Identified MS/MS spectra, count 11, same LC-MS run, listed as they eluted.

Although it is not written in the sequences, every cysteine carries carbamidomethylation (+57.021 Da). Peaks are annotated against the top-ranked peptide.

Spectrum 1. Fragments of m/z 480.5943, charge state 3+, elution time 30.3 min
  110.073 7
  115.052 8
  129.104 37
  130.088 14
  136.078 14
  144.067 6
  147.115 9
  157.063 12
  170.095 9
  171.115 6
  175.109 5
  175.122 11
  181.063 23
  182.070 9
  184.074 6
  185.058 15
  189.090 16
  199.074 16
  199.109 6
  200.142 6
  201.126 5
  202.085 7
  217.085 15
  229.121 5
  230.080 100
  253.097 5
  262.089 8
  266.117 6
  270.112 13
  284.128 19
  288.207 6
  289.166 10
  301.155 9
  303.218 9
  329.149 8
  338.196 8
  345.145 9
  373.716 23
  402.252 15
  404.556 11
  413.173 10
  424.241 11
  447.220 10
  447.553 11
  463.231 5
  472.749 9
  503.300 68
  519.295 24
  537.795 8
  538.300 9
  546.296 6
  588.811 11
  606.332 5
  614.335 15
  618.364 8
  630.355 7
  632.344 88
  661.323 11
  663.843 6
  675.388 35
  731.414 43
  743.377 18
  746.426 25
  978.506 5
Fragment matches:
mz,ion
110.073,Imm-H
175.122,y1
201.126,a2
229.121,b2
288.207,y2
404.556,y10 3+
537.795,y9 2+
538.300,y9 2+ M+1
546.296,y4
606.332,y10 2+
661.323,y5
663.843,y11 2+
Candidate sequences: {"IDHALTKDEELR": "probable"}
Precursor error: +13.5 ppm
Stretches of unproven order: A4-K7

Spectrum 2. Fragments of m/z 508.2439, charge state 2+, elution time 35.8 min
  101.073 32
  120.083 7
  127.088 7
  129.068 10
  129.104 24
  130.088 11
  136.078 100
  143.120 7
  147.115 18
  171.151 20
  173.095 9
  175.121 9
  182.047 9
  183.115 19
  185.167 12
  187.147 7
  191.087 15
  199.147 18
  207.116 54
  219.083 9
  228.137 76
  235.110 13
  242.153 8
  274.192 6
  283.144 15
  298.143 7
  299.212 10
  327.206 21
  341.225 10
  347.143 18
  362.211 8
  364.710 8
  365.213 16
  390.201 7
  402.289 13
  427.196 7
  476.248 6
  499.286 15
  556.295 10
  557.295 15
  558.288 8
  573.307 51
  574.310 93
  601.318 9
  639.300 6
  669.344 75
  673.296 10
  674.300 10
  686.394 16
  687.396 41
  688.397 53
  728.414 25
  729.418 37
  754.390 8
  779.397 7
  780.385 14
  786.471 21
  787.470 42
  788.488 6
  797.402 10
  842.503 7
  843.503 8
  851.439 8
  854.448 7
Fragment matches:
mz,ion
101.073,Imm-Q
120.083,Imm-F
136.078,Imm-Y
175.121,y1
191.087,a2
219.083,b2
283.144,b3-CH4SO
347.143,b3
390.201,y6-H2O 2+
669.344,y5
779.397,y6-H2O
780.385,y6-NH3
797.402,y6
Candidate sequences: {"M(ox)AQPFSYR": "probable"}
Precursor error: +13.7 ppm
Stretches of unproven order: M1-A2, P4-Y7
Looks chimeric with: GAVVLPNGTGK, 2+, precursor 506.80. Ions: b2 129.068, y1 147.115, b3 228.137, b4 327.206, y4 362.211, y6 573.307, y7 686.394

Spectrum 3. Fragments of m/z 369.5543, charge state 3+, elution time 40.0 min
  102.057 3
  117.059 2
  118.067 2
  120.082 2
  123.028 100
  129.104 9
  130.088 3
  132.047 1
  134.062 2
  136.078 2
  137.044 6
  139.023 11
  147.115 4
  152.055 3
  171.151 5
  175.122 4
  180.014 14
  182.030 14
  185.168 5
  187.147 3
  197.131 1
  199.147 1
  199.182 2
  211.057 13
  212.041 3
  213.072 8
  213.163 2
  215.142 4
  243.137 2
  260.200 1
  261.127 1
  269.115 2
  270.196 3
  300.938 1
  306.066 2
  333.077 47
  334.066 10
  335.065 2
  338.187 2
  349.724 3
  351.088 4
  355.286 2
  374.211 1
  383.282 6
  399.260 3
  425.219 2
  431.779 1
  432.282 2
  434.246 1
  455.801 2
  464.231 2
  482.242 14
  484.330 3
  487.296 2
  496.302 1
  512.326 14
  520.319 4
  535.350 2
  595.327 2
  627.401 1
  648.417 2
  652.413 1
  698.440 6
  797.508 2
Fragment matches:
mz,ion
102.057,Imm-E
136.078,Imm-Y
175.122,y1
270.196,b2
338.187,y2
355.286,a3
383.282,b3
425.219,y3
464.231,y4-H2O
482.242,y4
484.330,a4
512.326,b4
595.327,y5
Candidate sequences: {"RLIEIGSYR": "probable"}
Precursor error: +15.0 ppm
Stretches of unproven order: R1-L2

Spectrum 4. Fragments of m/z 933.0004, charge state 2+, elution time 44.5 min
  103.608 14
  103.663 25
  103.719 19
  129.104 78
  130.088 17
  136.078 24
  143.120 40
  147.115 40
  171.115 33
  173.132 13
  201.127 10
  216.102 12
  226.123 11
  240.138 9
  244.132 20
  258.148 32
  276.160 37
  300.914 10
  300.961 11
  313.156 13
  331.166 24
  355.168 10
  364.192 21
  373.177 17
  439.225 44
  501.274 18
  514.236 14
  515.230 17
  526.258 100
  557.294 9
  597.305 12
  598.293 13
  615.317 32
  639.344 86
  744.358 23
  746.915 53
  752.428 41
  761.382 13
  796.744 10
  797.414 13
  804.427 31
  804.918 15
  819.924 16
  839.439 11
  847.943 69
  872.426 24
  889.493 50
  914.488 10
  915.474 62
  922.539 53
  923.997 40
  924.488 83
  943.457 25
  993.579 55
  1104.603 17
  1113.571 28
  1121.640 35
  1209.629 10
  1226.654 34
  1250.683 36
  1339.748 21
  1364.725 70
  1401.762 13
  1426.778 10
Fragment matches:
mz,ion
129.104,y1-H2O
130.088,y1-NH3
136.078,Imm-Y
143.120,a2
147.115,y1
171.115,b2
173.132,int IS-CO
201.127,int IS
240.138,b3-H2O
244.132,int DK
258.148,b3
276.160,y2
313.156,int SDK-H2O
331.166,int SDK
355.168,b4-H2O
364.192,int LSY
373.177,b4
439.225,y3
501.274,b5
526.258,y4
557.294,b11 2+
597.305,b6-H2O
598.293,b6-NH3
615.317,b6
639.344,y5
744.358,b7
746.915,y13 2+
752.428,y6
804.427,y14 2+
839.439,y15-NH3 2+
847.943,y15 2+
872.426,b8
922.539,y8
923.997,p-H2O 2+
924.488,p-NH3 2+
943.457,b9
993.579,y9
1104.603,y10-NH3
1113.571,b11
1121.640,y10
1209.629,b12-NH3
1226.654,b12
1250.683,y11
1339.748,b13
1364.725,y12
1426.778,b14
Candidate sequences: {"GISDKNEQAGLILSYEK": "confident"}
Precursor error: +15.2 ppm
Stretches of unproven order: G1-I2, G10-L11

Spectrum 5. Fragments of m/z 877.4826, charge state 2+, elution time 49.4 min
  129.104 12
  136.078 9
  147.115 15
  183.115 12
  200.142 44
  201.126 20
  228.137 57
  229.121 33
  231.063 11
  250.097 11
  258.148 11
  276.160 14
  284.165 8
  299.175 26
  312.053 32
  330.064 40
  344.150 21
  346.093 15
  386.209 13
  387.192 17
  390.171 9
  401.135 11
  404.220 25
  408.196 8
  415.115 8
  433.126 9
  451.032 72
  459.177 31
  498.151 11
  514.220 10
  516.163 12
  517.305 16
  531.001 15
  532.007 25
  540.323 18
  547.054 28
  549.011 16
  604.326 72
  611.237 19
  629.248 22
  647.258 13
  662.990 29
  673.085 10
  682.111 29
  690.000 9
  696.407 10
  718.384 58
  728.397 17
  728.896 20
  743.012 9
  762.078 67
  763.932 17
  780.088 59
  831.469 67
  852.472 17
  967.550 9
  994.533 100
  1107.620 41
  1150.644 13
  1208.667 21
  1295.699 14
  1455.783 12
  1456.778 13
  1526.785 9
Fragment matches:
mz,ion
129.104,y1-H2O
136.078,Imm-Y
147.115,y1
200.142,a2
228.137,b2
299.175,b3
408.196,y3
540.323,y5-CH4SO
604.326,y5
728.397,y12 2+
728.896,y12 2+ M+1
967.550,y8
1150.644,b10
1455.783,y12
1456.778,y12 M+1
Candidate sequences: {"NIAPYEVHLIPVNM(ox)K": "probable"}
Precursor error: +15.6 ppm
Stretches of unproven order: N1-I2, P4-V7, H8-I10, P11-V12, N13-M14
Looks chimeric with: LDDDSTLYLNSLQEK, 2+, precursor 877.44. Ions: b2 229.121, y2 276.160, b3 344.150, y3 404.220, b4 459.177, y4 517.305, b6 647.258, y6 718.384, y7 831.469, y8 994.533, y9 1107.620, y10 1208.667, y11 1295.699

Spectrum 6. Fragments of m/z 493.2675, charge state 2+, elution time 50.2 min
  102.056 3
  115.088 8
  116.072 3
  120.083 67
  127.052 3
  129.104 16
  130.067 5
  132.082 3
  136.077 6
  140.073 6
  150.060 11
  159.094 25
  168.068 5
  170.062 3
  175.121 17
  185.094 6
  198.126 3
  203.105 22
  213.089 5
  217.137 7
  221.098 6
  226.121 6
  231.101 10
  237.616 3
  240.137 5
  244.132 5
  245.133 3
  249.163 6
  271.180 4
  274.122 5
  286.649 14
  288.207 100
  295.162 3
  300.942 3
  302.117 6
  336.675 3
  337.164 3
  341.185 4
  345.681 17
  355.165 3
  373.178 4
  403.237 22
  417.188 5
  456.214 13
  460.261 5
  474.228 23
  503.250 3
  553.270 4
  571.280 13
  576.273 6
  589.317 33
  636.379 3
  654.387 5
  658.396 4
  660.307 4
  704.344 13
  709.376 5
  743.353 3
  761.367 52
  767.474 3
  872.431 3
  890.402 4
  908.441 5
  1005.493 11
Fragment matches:
mz,ion
120.083,Imm-F
136.077,Imm-Y
159.094,Imm-W
249.163,a2
709.376,y6
872.431,y7
Candidate sequences: {"IYATWFGK": "probable"}
Precursor error: +13.7 ppm
Stretches of unproven order: A3-K8

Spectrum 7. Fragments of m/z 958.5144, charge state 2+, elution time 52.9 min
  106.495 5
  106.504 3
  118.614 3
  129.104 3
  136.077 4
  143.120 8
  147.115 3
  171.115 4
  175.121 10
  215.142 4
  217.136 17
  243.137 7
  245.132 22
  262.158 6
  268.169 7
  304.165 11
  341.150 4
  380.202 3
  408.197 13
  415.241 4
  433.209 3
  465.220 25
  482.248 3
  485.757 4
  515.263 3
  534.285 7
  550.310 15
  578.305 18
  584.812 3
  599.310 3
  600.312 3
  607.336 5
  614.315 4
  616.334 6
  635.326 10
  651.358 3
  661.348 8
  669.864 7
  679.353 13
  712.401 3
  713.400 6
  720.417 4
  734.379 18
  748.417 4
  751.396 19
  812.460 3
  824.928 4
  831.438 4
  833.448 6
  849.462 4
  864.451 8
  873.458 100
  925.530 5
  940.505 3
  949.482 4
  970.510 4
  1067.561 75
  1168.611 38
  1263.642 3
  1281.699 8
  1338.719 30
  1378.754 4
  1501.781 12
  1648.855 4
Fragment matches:
mz,ion
136.077,Imm-Y
143.120,a2
171.115,b2
175.121,y1
215.142,int IT
217.136,int PF-CO
243.137,int LE
245.132,int PF
268.169,b3
304.165,y2
408.197,int PFY
415.241,b4
433.209,y3
465.220,int PFYG
485.757,y8 2+
534.285,y9 2+
550.310,a5
578.305,b5
584.812,y10 2+
607.336,a6
635.326,b6
661.348,y12-NH3 2+
669.864,y12 2+
679.353,int PFYGIT
720.417,a7
734.379,y6
748.417,b7
751.396,y13 2+
824.928,y14 2+
833.448,y7
849.462,b8
864.451,y15-H2O 2+
873.458,y15 2+
970.510,y8
1067.561,y9
1168.611,y10
1281.699,y11
1338.719,y12
1501.781,y13
1648.855,y14
Candidate sequences: {"GIPFYGITPHVSTLEER": "confident"}
Precursor error: +15.8 ppm
Stretches of unproven order: G1-I2, S12-L14

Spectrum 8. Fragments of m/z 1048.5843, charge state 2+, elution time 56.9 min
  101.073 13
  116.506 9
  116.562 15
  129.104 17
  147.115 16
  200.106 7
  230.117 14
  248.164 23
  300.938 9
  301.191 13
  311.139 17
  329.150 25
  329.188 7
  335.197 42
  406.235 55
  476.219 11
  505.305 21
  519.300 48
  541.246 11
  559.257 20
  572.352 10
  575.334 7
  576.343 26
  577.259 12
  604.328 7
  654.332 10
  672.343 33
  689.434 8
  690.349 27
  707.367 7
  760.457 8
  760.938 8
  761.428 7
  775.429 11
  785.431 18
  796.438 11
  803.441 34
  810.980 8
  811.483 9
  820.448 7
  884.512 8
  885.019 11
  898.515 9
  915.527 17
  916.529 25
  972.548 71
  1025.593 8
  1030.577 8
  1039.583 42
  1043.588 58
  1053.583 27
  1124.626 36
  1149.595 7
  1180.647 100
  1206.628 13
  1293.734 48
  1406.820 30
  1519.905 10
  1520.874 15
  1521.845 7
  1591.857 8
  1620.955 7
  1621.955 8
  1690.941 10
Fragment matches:
mz,ion
101.073,Imm-Q
129.104,y1-H2O
147.115,y1
200.106,int AQ
248.164,y2
311.139,b3-H2O
329.150,b3
329.188,int AVAS
335.197,y3
406.235,y4
476.219,b4
505.305,y5
559.257,b5-H2O
576.343,y6
672.343,b6-H2O
689.434,y7
690.349,b6
760.457,y15 2+
785.431,b7-H2O
796.438,b15 2+
803.441,b7
810.980,y16 2+
811.483,y16 2+ M+1
884.512,y17 2+
885.019,y17 2+ M+1
898.515,b8-H2O
915.527,y9
916.529,b8
972.548,y10
1025.593,a9
1039.583,p-H2O 2+
1043.588,y11
1053.583,b9
1124.626,b10
1180.647,y12
1293.734,y13
1406.820,y14
1519.905,y15
1591.857,b15
1620.955,y16
1621.955,y16 M+1
1690.941,b16
Candidate sequences: {"EAQFTLLLHAGPEIAVASTK": "confident"}
Precursor error: +10.8 ppm
Stretches of unproven order: E1-Q3, P12-E13

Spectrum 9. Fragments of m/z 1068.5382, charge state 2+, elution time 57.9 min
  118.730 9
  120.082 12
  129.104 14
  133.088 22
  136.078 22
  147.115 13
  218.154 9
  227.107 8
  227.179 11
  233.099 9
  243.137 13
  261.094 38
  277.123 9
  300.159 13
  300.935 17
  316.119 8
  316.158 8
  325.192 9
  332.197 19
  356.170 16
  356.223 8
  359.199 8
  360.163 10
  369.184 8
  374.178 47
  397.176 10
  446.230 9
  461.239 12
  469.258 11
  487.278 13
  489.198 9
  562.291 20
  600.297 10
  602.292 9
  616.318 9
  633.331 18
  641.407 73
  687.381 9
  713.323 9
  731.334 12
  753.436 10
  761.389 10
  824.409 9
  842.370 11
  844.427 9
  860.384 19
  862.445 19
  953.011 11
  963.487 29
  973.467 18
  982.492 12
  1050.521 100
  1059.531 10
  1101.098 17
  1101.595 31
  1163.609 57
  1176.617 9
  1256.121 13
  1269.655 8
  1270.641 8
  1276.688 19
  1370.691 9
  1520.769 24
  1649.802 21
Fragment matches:
mz,ion
129.104,y1-H2O
147.115,y1
218.154,y2
227.179,int LL
233.099,a2
243.137,int LE
261.094,b2
332.197,y3
356.170,b3-H2O
356.223,int LLE
374.178,b3
461.239,y4
469.258,b4-H2O
562.291,y5
616.318,b5
633.331,y6
713.323,b6-H2O
731.334,b6
761.389,y7
842.370,b7-H2O
844.427,y8-H2O
860.384,b7
862.445,y8
963.487,y9
973.467,b8
1050.521,y10
1059.531,p-H2O 2+
1163.609,y11
1276.688,y12
1520.769,y14
1649.802,y15
Candidate sequences: {"EMLLEDELLSTTQATENAK": "confident"}
Precursor error: +14.7 ppm
Stretches of unproven order: E1-M2
Looks chimeric with: LPEFDYTSSLGTEFATAASK, 2+, precursor 1068.03. Ions: b5 602.292, y10 982.492, y13 1269.655, y14 1370.691

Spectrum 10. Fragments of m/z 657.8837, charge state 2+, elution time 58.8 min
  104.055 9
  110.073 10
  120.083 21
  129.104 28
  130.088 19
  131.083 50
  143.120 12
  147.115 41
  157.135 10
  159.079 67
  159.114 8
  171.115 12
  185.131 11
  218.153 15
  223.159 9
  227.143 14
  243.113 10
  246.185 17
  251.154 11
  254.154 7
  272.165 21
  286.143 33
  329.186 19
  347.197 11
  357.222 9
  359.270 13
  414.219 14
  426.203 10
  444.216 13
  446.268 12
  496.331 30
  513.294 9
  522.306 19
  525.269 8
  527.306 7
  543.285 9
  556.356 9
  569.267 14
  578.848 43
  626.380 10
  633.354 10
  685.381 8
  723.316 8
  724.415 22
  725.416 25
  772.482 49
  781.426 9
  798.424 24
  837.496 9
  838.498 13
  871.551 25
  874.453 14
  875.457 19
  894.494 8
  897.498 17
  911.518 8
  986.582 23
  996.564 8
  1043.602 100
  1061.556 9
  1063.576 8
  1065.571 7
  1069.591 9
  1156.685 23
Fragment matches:
mz,ion
110.073,Imm-H
129.104,y1-H2O
130.088,y1-NH3
131.083,a2
143.120,int LG-CO
147.115,y1
157.135,int AL-CO
159.079,b2
171.115,int LG
185.131,int AL
223.159,int HL-CO
246.185,y2
251.154,int HL
254.154,b3-H2O
272.165,b3
286.143,int LGD
329.186,b4
359.270,y3
414.219,int LYH
426.203,b5-H2O
444.216,b5
496.331,y4
522.306,y9 2+
525.269,b6-H2O
527.306,int LYHL
543.285,b6
578.848,y10 2+
772.482,y6
871.551,y7
986.582,y8
1043.602,y9
1069.591,b10
1156.685,y10
Candidate sequences: {"SALGDVLYHLVK": "confident"}
Precursor error: +14.1 ppm
Stretches of unproven order: S1-A2, L7-Y8

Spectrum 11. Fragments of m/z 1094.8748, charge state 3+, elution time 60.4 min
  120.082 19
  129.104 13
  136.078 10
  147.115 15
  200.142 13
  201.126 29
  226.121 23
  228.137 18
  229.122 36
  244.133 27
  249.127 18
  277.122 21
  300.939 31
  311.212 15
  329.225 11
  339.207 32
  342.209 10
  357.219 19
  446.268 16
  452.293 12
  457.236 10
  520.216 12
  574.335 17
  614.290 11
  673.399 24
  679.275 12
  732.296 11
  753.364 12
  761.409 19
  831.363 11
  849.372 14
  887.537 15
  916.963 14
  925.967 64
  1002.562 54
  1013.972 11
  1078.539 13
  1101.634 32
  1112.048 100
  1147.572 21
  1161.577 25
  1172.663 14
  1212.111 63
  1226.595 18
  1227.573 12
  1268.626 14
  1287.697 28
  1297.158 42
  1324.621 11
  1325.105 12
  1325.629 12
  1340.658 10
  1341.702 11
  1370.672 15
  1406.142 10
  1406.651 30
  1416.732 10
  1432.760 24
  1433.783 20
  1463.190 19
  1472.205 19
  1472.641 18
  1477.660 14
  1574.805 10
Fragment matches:
mz,ion
136.078,Imm-Y
200.142,a2
228.137,b2
342.209,int LID
761.409,y6
1013.972,y17 2+
1112.048,y19 2+
1161.577,y20 2+
1212.111,y21 2+
1268.626,y22 2+
1297.158,y23 2+
1370.672,y24 2+
1463.190,y26-NH3 2+
1477.660,y12
Candidate sequences: {"NLIDSM(ox)GITVPVALHLDHGDYEDALECIR": "probable"}
Precursor error: +10.0 ppm
Stretches of unproven order: N1-L2, I3-S5, P11-V12, A13-D17, H18-D23, A24-R29

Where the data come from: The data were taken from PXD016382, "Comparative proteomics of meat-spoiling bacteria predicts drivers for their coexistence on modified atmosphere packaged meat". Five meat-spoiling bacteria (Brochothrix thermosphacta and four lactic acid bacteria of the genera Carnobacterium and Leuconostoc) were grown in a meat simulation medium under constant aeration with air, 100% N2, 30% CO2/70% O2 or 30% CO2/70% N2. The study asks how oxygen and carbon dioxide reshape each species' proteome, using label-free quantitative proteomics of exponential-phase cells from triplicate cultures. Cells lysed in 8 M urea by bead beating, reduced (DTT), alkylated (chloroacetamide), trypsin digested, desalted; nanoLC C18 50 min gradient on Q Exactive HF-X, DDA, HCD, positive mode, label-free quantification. The enzyme used for digestion was trypsin. The peptide ions were fragmented by HCD; the mass spectrometer was Q Exactive HF-X.